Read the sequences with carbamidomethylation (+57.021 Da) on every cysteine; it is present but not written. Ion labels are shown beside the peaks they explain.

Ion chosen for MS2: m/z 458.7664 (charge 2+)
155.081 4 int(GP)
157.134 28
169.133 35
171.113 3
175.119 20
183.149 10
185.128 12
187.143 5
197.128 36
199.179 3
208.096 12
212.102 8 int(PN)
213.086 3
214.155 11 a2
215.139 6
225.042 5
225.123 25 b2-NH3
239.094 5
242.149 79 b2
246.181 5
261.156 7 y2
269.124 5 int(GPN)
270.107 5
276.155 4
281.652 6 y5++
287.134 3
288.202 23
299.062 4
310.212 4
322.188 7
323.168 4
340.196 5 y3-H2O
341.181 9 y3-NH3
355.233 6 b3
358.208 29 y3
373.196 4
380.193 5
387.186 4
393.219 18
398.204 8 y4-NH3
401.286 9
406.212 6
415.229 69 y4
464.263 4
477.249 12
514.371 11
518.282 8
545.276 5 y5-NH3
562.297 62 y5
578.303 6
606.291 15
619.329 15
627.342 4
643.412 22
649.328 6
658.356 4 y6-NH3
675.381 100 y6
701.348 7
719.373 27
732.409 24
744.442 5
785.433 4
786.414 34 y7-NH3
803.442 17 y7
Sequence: LQIFGPNK - 50%; alternatively IQIFGPNK - 50%
Mass alone cannot separate the I and L versions.
Precursor neutral mass: 915.518 Da

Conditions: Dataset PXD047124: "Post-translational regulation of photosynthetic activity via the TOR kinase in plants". Sample species: Nicotiana benthamiana. Agroinfiltrated leaves; biotin-labelled proteins enriched on streptavidin beads, or GFP-fusions immunoprecipitated with anti-GFP nanobody beads; on-bead or S-trap trypsin digestion; C18 nanoLC, Q Exactive Plus positive mode, top-10 DDA. Sample details: material: leaf; treatment: biotin labelling; time: 30 min; extract: streptavidin enrichment of biotinylated proteins. enzyme=trypsin. The peptide ions were fragmented by HCD.